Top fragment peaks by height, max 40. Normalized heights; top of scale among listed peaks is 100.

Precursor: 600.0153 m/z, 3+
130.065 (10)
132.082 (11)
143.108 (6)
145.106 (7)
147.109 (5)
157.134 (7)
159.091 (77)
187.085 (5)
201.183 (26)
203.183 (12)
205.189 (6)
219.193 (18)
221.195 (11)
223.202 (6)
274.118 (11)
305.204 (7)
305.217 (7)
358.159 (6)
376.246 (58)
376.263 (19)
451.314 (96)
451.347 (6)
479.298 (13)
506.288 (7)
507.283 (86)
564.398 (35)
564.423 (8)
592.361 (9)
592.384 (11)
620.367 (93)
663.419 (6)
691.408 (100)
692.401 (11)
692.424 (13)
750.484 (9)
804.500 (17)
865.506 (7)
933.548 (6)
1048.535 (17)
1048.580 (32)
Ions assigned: 451.314 y1, 564.398 y2, 750.484 y3, 865.506 y4, 376.246 b1, 507.283 b2, 620.367 b3, 691.408 b4, 804.500 b5, 933.548 b6, 1048.580 b7, 479.298 a2, 592.384 a3, 358.159 internal IED, 159.091 Imm-W
Proposed sequence: (+304.21)-AMLAIEDWLK(+304.21)
Estimated confidence: 0.99
Modifications: an iTRAQ 8-plex tag on the N-terminus and an iTRAQ 8-plex tag on K10
Chemical formula: C69[13C]14H136N18[15N]2O21S
Calculated monoisotopic mass: 1797.0320 Da
Share of listed intensity explained: 72%
Bond coverage: 9 of 9
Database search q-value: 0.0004
Source protein: EH domain binding protein 1 like 1 (EHBP1L1, A0ABI8ALH6)

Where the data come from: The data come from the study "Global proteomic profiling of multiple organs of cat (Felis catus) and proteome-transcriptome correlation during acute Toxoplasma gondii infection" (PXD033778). This sample is of Felis catus origin. Conditions of this sample: time: 7 days post-infection. Digestion: trypsin. Which instrument? TripleTOF 5600.